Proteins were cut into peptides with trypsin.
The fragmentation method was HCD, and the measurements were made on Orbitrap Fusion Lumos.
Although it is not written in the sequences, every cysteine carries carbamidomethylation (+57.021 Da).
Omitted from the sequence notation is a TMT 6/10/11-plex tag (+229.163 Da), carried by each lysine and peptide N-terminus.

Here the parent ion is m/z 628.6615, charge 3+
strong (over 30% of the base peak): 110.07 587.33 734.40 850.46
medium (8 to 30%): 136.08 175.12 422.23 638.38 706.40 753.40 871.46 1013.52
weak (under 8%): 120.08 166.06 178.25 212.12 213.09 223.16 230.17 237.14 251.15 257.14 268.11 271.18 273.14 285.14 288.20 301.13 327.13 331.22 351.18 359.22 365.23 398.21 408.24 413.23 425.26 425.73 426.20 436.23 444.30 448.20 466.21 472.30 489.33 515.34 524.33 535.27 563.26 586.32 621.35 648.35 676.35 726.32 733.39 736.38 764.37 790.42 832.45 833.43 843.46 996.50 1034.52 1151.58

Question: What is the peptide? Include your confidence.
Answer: ELDFHYPDNVHLR
Probability correct: 0.99

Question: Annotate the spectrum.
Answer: H immonium 110.07, F immonium 120.08, Y immonium 136.08, y1 175.12, PD internal 213.09, HL-CO internal 223.16, intact tag 230.17, VH internal 237.14, HL internal 251.15, FH-CO internal 257.14, y2-NH3 271.18, HY-CO internal 273.14, FH internal 285.14, y2 288.20, HY internal 301.13, PDN internal 327.13, a1 331.22, NVH internal 351.18, b1 359.22, y3-NH3 408.24, y3 425.26, y7^2 425.73, PDNV internal 426.20, b5^2 436.23, a2 444.30, FHY internal 448.20, DNVH internal 466.21, b2 472.30, y4 524.33, PDNVH internal 563.26, b3 587.33, y5-NH3 621.35, y5 638.38, PDNVHL internal 676.35, a4 706.40, b4 734.40, y6-NH3 736.38, y6 753.40, y7-H2O 832.45, y7-NH3 833.43, a5 843.46, y7 850.46, b5 871.46, y8-NH3 996.50, y8 1013.52, b6 1034.52

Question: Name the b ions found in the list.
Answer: b1, b2, b3, b4, b5 and b6.

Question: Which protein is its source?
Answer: Acetolactate synthase (Dhaf_3617, B8FQU7), residues 167 to 179.

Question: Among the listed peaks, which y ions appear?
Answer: y1, y2, y3, y4, y5, y6, y7 and y8.